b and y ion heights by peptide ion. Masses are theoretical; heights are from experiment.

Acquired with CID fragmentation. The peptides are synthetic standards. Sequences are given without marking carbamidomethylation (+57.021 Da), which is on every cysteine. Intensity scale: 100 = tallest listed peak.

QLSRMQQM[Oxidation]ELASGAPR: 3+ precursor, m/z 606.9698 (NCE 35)
242.150;2 (b2)
272.172;8 (y2)
343.209;8 (y3)
400.230;50 (y4)
474.234;4 (y9++)
485.283;2 (b4)
487.262;81 (y5)
510.242;6 (b8++)
538.264;4 (y10++)
558.299;100 (y6)
574.763;27 (b9++)
602.293;4 (y11++)
631.305;73 (b10++)
666.824;60 (b11++)
667.813;8 (y12++)
671.383;15 (y7)
710.340;38 (b12++)
738.850;6 (b13++)
744.382;4 (b6)
745.864;4 (y13++)
774.369;13 (b14++)
789.380;44 (y14++)
800.426;10 (y8)
822.895;2 (b15++)
872.441;4 (b7)
947.461;4 (y9)

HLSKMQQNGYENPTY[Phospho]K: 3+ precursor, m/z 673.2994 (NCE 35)
233.642;1 (b4++)
246.099;1 (y3++)
251.150;38 (b2)
294.625;5 (y4++)
299.163;2 (b5++)
338.182;5 (b3)
351.647;3 (y5++)
363.192;5 (b6++)
390.142;23 (y2)
416.168;6 (y6++)
427.221;12 (b7++)
466.277;7 (b4)
484.243;9 (b8++)
491.190;12 (y3)
497.700;5 (y7++)
512.753;6 (b9++)
526.210;19 (y8++)
583.232;11 (y9++)
588.243;88 (y4)
594.285;18 (b10++)
597.318;9 (b5)
647.261;36 (y10++)
658.806;52 (b11++)
702.286;55 (y5)
711.290;3 (y11++)
715.828;49 (b12++)
725.376;9 (b6)
764.354;2 (b13++)
776.811;5 (y12++)
814.878;25 (b14++)
831.328;22 (y6)
840.858;14 (y13++)
853.435;8 (b7)
884.374;100 (y14++)
936.393;9 (b15++)
940.916;62 (y15++)
967.478;3 (b8)
994.392;16 (y7)
1024.499;2 (b9)
1051.413;27 (y8)
1165.456;8 (y9)
1293.515;2 (y10)
1430.648;1 (b12)
1552.614;1 (y12)

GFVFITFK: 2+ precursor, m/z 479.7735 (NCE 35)
147.113;2 (y1)
205.097;30 (b2)
294.181;6 (y2)
304.166;35 (b3)
377.729;31 (y6++)
395.229;86 (y3)
451.234;88 (b4)
508.313;75 (y4)
564.318;68 (b5)
655.381;100 (y5)
665.366;6 (b6)
754.450;54 (y6)
812.434;5 (b7)

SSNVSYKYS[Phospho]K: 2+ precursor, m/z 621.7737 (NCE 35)
289.114;17 (b3)
314.111;8 (y2)
388.183;33 (b4)
465.222;2 (b8++)
475.215;12 (b5)
477.174;10 (y3)
477.720;5 (y7++)
534.742;23 (y8++)
548.721;7 (b9++)
578.258;8 (y9++)
605.269;24 (y4)
638.278;5 (b6)
766.373;6 (b7)
768.333;27 (y5)
855.365;100 (y6)
929.436;15 (b8)
954.433;8 (y7)
1068.476;5 (y8)
1096.435;3 (b9)

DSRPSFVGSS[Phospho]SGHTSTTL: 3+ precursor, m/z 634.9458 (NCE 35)
233.150;4 (y2)
395.198;1 (b7++)
423.709;1 (b8++)
467.225;2 (b9++)
522.277;2 (y5)
529.214;2 (y10++)
550.724;1 (b10++)
557.724;4 (y11++)
594.240;3 (b11++)
607.258;7 (y12++)
622.751;100 (b12++)
690.321;2 (b6)
691.280;4 (b13++)
716.357;3 (y7)
741.804;2 (b14++)
785.320;5 (b15++)
789.389;3 (b7)
835.844;21 (b16++)
846.410;1 (b8)
886.368;43 (b17++)

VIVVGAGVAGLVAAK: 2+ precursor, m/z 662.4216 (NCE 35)
213.160;12 (b2)
218.150;5 (y2)
289.187;22 (y3)
312.228;25 (b3)
388.255;22 (y4)
411.297;17 (b4)
468.318;9 (b5)
501.340;12 (y5)
506.811;7 (y12++)
539.355;33 (b6)
556.345;36 (y13++)
558.361;100 (y6)
596.377;19 (b7)
629.398;64 (y7)
695.445;38 (b8)
728.466;21 (y8)
766.482;72 (b9)
785.488;70 (y9)
823.504;11 (b10)
856.525;25 (y10)
913.547;84 (y11)
936.588;21 (b11)
1012.615;35 (y12)
1035.656;32 (b12)
1106.693;13 (b13)
1111.683;20 (y13)
1177.730;11 (b14)

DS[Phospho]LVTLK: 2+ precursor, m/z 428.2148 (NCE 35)
147.113;8 (y1)
260.197;9 (y2)
283.033;9 (b2)
361.245;100 (y3)
370.701;16 (y6++)
396.117;7 (b3)
460.313;35 (y4)
495.185;28 (b4)
573.397;21 (y5)
596.233;1 (b5)
709.317;1 (b6)

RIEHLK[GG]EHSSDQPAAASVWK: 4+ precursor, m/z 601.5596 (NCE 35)
268.651;1 (b4++)
325.193;2 (b5++)
333.192;2 (y2)
340.858;1 (b7+++)
386.544;1 (b8+++)
399.235;2 (b3)
415.232;36 (y8++)
415.555;24 (b9+++)
432.261;3 (y3)
444.565;3 (b10+++)
446.262;2 (b6++)
479.261;2 (y9++)
482.908;37 (b11+++)
504.907;1 (y14+++)
510.783;3 (b7++)
519.293;20 (y4)
525.594;100 (b12+++)
536.294;7 (b4)
557.945;36 (b13+++)
579.312;8 (b8++)
580.291;6 (y11++)
581.624;65 (b14+++)
585.620;5 (y15+++)
590.330;19 (y5)
605.303;1 (b15+++)
622.828;7 (b9++)
628.982;9 (b16+++)
649.378;2 (b5)
657.993;4 (b17+++)
661.367;36 (y6)
666.344;3 (b10++)
691.015;2 (b18+++)
692.336;2 (y13++)
712.015;1 (y18+++)
723.858;18 (b11++)
732.404;14 (y7)
753.042;3 (b19+++)
756.857;2 (y14++)
787.887;38 (b12++)
829.457;28 (y8)
871.932;4 (b14++)
877.926;1 (y15++)
907.451;2 (b15++)
934.469;2 (y16++)
942.969;3 (b16++)
957.515;2 (y9)
1036.019;1 (b18++)

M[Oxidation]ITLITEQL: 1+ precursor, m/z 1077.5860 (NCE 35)
362.174;3 (b3)
475.258;11 (b4)
490.251;1 (y4)
588.343;49 (b5)
603.335;10 (y5)
689.390;16 (b6)
716.419;10 (y6)
817.467;13 (y7)
818.433;50 (b7)
930.551;3 (y8)
946.491;100 (b8)

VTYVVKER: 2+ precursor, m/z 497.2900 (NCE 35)
175.119;12 (y1)
201.123;10 (b2)
266.166;1 (y4++)
304.162;9 (y2)
315.700;1 (y5++)
345.713;18 (b6++)
364.187;10 (b3)
397.232;100 (y6++)
410.234;2 (b7++)
432.257;21 (y3)
447.756;54 (y7++)
463.255;13 (b4)
531.325;47 (y4)
562.324;3 (b5)
630.393;33 (y5)
690.419;2 (b6)
793.457;40 (y6)
819.461;6 (b7)
894.504;4 (y7)

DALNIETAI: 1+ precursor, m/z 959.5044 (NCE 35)
414.198;2 (b4)
527.282;9 (b5)
546.313;1 (y5)
656.325;10 (b6)
660.356;1 (y6)
757.373;15 (b7)
773.440;1 (y7)
828.410;100 (b8)

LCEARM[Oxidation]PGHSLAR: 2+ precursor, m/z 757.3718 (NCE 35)
274.122;4 (b2)
359.240;4 (y3)
403.165;3 (b3)
446.272;10 (y4)
474.202;4 (b4)
520.775;3 (y9++)
534.739;4 (b9++)
556.293;100 (y10++)
578.255;7 (b10++)
583.331;9 (y5)
620.814;16 (y11++)
630.303;34 (b5)
634.797;6 (b11++)
640.353;3 (y6)
670.316;24 (b12++)
700.830;7 (y12++)
737.405;66 (y7)
777.338;17 (b6)
884.441;21 (y8)
931.412;4 (b8)
1068.471;4 (b9)
1111.579;1 (y10)
1155.503;1 (b10)
1268.587;3 (b11)
1339.625;17 (b12)

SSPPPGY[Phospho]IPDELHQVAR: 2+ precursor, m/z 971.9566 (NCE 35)
610.342;1 (y5)
787.872;2 (y13++)
836.398;15 (y14++)
852.469;2 (y7)
879.365;1 (b8)
884.925;100 (y15++)
928.441;1 (y16++)
1064.548;7 (y9)
1177.632;2 (y10)
1574.736;1 (y13)
1671.789;1 (y14)

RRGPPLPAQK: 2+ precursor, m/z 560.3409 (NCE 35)
313.210;17 (b2)
370.231;8 (b3)
423.259;25 (b8++)
443.261;42 (y4)
482.290;33 (y9++)
487.288;100 (b9++)
677.421;17 (b6)
750.451;33 (y7)
807.472;17 (y8)